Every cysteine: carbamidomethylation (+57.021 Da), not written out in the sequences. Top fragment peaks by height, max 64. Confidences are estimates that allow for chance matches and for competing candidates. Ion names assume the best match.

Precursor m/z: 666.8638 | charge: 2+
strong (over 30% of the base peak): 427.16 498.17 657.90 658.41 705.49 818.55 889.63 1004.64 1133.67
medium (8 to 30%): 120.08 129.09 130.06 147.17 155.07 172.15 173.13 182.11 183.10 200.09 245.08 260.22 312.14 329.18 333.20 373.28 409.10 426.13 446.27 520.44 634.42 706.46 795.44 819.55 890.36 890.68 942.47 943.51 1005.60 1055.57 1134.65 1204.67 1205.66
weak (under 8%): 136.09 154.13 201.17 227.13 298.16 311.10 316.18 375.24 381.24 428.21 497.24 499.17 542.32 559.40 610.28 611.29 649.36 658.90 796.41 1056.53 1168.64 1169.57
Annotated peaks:
imm F	120.08
y1-H2O	129.09
y1-NH3	130.06
y1	147.17
a2	172.15
b2-H2O	182.11
b2-NH3	183.10
b2	200.09
y2	260.22
b3-H2O	311.10
b3-NH3	312.14
b3	329.18
y3	373.28
b4-H2O	426.13
b4-NH3	427.16
b4-NH3 iso1	428.21
b5-H2O	497.24
b5-NH3	498.17
b5-NH3 iso1	499.17
y4	520.44
b6-H2O	610.28
y5	634.42
p-H2O^2+	657.90
y6	705.49
y6 iso1	706.46
b8-H2O	795.44
y7	818.55
y7 iso1	819.55
y8	889.63
b9-H2O	942.47
y9	1004.64
y9 iso1	1005.60
b10-H2O	1055.57
y10	1133.67
y10 iso1	1134.65
b11-H2O	1168.64
y11	1204.67
y11 iso1	1205.66
Likeliest peptide: QAEDALANFILK (confidence 0.99)
PTMs: none
Mass error: +3.4 ppm
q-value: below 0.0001
Protein's organism: Nitrosopumilus maritimus
Neutral mass: 1331.713 Da
Stretches of unproven order: none

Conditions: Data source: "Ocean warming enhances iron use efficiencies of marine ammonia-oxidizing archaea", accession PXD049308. The specimen is from Nitrosopumilus maritimus SCM1. Recorded for this sample: strain: SCM1; material: whole cells; medium: trace metal clean medium with 1 mM ammonia. Digestion was done with trypsin. Run on Orbitrap Fusion. The fragment scans are low resolution (about ±0.5 m/z).